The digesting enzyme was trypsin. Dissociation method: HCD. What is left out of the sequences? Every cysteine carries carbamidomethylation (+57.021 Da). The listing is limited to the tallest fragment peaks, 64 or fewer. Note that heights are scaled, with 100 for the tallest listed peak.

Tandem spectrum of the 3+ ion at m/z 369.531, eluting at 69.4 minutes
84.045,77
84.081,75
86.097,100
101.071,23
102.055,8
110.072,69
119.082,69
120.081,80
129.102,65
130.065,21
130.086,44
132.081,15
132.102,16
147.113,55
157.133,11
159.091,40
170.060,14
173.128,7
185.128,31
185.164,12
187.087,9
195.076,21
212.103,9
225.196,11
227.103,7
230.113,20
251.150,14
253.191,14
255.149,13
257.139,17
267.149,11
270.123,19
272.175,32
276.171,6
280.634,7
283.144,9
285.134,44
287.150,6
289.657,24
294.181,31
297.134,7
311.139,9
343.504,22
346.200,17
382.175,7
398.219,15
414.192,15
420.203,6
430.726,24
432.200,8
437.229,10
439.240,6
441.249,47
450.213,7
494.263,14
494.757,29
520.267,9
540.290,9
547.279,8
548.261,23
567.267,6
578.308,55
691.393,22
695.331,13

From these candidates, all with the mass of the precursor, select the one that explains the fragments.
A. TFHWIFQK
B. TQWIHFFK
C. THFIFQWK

Chosen: B (TQWIHFFK).

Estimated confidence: very high, 99%
Peak identities: 86.097 = imm L/I, 120.081 = imm F, 84.045 = imm Q-NH3, 84.081 = imm K-NH3, 110.072 = imm H, 129.102 = y1-H2O, 578.308 = y4, 147.113 = y1, 441.249 = y3, 285.134 = internal-HF, 130.086 = y1-NH3, 159.091 = imm W, 294.181 = y2, 494.757 = y7-NH3^2+, 289.657 = y4^2+, 430.726 = y6-NH3^2+, 101.071 = imm Q, 691.393 = y5, 230.113 = b2, 257.139 = internal-HF-CO, 346.200 = y5^2+, 398.219 = internal-IHF, 251.150 = internal-IH, 437.229 = internal-WIH, 212.103 = b2-H2O, 432.200 = internal-HFF, 439.240 = y6^2+, 276.171 = y2-H2O